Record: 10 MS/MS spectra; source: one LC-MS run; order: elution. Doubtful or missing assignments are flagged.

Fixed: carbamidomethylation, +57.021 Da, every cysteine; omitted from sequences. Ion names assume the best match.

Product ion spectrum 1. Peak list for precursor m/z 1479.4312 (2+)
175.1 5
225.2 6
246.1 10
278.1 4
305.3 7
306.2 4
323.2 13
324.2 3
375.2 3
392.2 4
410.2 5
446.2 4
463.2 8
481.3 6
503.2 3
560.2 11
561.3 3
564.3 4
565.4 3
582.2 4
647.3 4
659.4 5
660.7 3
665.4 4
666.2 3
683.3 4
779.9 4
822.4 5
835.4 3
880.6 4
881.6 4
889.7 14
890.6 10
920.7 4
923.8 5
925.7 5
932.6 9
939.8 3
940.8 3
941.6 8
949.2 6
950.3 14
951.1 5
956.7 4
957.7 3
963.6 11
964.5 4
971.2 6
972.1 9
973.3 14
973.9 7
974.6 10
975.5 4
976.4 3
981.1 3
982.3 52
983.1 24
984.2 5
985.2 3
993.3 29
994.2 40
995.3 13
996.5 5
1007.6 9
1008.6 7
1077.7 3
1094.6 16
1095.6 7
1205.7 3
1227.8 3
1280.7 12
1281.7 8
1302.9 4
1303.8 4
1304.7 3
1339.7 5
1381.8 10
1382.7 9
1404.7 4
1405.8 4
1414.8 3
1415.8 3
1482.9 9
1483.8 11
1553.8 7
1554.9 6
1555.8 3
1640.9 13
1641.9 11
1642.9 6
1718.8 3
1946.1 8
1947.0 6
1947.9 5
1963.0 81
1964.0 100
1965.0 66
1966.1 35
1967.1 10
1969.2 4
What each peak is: none made
Candidate: unknown

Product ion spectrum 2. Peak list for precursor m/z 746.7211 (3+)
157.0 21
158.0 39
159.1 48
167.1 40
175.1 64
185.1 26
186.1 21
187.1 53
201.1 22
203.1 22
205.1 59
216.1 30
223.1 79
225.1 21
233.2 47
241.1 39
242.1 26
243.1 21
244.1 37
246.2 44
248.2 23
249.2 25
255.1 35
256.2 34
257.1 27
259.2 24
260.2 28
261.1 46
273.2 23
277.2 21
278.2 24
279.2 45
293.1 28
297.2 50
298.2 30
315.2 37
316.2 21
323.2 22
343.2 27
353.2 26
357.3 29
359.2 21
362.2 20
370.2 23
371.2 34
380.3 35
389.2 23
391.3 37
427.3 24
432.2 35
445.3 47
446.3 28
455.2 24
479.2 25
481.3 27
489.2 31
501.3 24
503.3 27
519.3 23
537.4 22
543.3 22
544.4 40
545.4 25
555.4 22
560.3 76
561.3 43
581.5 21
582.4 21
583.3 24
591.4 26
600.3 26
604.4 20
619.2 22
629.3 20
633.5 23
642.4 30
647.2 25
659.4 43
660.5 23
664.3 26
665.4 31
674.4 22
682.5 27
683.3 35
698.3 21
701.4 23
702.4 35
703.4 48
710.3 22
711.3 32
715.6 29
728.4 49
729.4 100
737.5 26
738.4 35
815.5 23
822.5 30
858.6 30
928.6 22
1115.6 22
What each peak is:
- y_1, 175.1
- y_4, 479.2
- y_6, 665.4
- y_11^2, 604.4
- y_12^2, 682.5
- b_5, 489.2
- b_8, 674.4
- b_4-H2O, 370.2
- b_6 or y_16^3, 560.3
Candidate: GLCGTAGGISRVSSIRSVGSCR at M+1 (low); or GLVSSEGFALAGDLTGVGERFR (very low)
The evidence is split between these peptides.

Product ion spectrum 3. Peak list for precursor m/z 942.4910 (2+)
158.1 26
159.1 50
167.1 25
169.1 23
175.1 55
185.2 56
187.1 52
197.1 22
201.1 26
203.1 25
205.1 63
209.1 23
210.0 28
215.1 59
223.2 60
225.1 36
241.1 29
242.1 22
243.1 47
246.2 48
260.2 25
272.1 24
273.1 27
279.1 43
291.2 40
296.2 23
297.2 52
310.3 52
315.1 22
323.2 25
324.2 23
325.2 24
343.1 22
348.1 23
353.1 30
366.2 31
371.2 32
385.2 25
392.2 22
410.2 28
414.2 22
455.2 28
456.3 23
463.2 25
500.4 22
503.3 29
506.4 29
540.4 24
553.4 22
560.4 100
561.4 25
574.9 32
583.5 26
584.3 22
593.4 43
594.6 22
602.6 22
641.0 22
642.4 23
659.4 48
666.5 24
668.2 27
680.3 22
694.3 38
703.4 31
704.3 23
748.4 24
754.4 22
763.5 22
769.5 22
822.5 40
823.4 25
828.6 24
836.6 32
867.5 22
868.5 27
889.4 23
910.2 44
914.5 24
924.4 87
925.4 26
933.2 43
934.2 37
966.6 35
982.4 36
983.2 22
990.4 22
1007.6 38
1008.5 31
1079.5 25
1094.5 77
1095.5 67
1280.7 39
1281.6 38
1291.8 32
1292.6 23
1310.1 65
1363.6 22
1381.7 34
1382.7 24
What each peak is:
- y_4, 506.4
- y_5, 593.4
- y_14^2, 836.6
- b_8, 966.6
- b_9, 1079.5
- b_11, 1291.8
- y_3-NH3, 392.2
- a_2, 185.2
- y_2 or b_3, 310.3
- parent-H2O^2, 933.2
- b_11 iso1, 1292.6
Candidate: LVPCRPQDLPDSPVYK (low)

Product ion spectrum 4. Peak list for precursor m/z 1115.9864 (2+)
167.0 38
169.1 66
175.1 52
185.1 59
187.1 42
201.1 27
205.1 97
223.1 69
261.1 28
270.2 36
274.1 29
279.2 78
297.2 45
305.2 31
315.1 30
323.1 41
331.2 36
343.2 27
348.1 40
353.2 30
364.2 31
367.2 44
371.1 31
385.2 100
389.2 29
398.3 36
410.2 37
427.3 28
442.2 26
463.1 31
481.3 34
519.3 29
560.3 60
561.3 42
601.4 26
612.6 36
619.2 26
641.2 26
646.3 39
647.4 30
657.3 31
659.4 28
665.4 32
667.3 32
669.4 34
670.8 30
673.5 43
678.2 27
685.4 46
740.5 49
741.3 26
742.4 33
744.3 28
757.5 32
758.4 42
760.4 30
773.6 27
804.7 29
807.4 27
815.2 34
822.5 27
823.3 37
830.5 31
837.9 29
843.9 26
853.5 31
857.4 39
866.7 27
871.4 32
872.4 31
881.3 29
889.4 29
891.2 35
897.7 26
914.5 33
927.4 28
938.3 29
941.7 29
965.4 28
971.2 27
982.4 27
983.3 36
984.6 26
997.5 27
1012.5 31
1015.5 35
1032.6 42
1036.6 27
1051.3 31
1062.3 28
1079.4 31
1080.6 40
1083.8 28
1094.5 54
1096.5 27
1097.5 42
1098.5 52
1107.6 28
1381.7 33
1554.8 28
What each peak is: none made
Candidate: unassigned

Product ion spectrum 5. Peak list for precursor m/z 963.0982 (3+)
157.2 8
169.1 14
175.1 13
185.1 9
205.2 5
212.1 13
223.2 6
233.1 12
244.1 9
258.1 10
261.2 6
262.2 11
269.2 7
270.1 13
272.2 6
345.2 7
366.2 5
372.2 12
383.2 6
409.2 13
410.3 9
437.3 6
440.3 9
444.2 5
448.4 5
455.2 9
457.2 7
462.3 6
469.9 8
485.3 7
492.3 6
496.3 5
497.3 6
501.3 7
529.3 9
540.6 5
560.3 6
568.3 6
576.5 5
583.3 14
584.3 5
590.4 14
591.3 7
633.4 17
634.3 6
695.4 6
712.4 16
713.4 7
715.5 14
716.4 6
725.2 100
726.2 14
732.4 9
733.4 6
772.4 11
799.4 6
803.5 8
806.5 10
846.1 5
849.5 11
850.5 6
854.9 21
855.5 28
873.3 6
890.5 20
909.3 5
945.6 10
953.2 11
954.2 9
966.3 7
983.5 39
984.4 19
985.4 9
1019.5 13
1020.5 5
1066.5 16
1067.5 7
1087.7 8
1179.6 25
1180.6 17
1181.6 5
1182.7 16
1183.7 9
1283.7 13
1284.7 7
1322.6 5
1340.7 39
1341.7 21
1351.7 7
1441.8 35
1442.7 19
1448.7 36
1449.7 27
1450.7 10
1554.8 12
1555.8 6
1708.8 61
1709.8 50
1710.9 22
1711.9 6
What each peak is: none made
Candidate: unknown

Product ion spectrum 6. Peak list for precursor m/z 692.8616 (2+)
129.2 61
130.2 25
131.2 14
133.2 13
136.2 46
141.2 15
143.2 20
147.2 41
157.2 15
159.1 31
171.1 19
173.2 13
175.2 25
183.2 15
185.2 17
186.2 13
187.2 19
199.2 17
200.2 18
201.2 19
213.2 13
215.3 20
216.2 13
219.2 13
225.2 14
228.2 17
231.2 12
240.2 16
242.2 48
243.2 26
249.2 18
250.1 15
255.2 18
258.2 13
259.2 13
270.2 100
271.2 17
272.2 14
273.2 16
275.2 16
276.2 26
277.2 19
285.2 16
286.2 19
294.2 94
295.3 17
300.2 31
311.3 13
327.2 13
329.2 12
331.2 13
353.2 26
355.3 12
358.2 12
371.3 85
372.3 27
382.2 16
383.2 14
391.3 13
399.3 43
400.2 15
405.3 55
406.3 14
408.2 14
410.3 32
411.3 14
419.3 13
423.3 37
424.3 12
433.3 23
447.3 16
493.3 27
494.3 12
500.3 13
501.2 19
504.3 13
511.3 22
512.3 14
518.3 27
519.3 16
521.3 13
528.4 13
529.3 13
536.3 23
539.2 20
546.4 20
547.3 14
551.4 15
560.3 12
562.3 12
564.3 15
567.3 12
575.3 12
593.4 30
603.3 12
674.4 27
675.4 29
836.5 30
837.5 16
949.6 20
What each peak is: none made
Candidate: unidentified

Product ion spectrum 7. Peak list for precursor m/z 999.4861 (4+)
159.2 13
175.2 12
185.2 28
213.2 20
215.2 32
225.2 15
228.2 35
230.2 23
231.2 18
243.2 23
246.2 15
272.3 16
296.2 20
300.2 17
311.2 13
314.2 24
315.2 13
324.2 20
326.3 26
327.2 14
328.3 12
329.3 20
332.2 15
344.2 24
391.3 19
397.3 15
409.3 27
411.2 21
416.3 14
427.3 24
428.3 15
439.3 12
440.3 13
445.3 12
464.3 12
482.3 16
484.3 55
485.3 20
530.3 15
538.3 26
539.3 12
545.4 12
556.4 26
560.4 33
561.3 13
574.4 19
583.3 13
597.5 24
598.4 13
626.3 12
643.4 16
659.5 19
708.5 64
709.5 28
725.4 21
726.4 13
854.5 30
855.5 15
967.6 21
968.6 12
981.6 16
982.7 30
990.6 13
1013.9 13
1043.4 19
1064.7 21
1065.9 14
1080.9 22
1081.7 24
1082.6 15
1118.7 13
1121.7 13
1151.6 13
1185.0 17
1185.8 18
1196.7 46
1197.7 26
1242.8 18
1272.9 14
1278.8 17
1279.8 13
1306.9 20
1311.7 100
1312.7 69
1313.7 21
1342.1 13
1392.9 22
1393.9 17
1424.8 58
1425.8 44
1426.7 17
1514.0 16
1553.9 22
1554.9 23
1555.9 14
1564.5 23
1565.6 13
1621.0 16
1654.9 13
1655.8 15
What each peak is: none made
Candidate: unknown

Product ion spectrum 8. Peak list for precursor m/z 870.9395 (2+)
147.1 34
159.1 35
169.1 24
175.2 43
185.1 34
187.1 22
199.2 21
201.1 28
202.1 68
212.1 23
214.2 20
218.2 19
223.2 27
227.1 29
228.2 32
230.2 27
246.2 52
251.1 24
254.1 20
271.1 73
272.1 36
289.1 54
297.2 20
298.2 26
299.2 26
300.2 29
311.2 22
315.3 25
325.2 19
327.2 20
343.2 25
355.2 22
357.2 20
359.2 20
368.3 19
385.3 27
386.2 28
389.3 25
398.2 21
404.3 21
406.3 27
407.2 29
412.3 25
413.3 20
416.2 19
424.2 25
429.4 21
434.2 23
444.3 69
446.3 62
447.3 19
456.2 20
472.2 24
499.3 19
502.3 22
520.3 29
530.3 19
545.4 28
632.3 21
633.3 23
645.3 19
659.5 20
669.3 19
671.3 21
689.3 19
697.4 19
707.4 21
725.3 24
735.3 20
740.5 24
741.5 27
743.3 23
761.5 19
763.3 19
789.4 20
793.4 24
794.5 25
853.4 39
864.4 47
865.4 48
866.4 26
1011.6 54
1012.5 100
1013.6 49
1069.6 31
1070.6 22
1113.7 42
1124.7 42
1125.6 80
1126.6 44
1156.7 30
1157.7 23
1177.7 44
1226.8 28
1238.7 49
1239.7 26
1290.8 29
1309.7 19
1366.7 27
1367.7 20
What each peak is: none made
Candidate: no reliable match

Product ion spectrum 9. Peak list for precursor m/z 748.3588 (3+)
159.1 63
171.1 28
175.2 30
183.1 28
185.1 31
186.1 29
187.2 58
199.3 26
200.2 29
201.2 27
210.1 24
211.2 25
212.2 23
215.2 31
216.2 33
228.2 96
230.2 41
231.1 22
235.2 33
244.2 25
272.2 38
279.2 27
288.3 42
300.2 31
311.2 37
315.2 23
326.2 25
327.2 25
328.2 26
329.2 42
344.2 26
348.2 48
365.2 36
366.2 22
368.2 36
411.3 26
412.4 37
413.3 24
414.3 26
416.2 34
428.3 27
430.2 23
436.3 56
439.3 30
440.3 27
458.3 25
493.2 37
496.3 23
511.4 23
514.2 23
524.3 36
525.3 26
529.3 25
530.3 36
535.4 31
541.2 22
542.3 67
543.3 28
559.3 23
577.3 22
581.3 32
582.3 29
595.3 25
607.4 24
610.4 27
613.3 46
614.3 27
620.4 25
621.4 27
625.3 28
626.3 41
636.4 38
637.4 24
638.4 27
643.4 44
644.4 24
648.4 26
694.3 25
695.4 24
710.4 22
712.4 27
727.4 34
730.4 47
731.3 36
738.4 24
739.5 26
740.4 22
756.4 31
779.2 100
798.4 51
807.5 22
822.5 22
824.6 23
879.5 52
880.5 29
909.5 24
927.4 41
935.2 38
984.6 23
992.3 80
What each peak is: none made
Candidate: no reliable match

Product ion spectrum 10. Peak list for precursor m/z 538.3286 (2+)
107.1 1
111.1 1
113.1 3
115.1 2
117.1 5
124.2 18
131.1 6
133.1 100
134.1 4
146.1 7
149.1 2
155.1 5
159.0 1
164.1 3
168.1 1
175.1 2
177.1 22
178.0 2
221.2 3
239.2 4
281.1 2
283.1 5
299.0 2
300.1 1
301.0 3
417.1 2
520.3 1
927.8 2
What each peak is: none made
Candidate: no reliable match

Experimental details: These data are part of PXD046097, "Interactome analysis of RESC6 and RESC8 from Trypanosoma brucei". Species sampled: Trypanosoma brucei. The study asks how the organizer protein RESC14 shapes protein interactions within the RNA editing substrate binding complex in Trypanosoma brucei mitochondria. RESC6 and RESC8 were TurboID-tagged in a RESC14 RNAi background, biotinylated mitochondrial proteins were pulled down with streptavidin, and the parental 29-13 cells served as the negative control. Sample details: strain: procyclic form 29-13; material: mitochondrial extract; extract: streptavidin pulldown of biotinylated proteins; genotype: parental (no TurboID). Proteins were digested with trypsin. MS instrument: Orbitrap Fusion Lumos | fragmentation: HCD. Expect fragment mass errors of up to 0.5 m/z.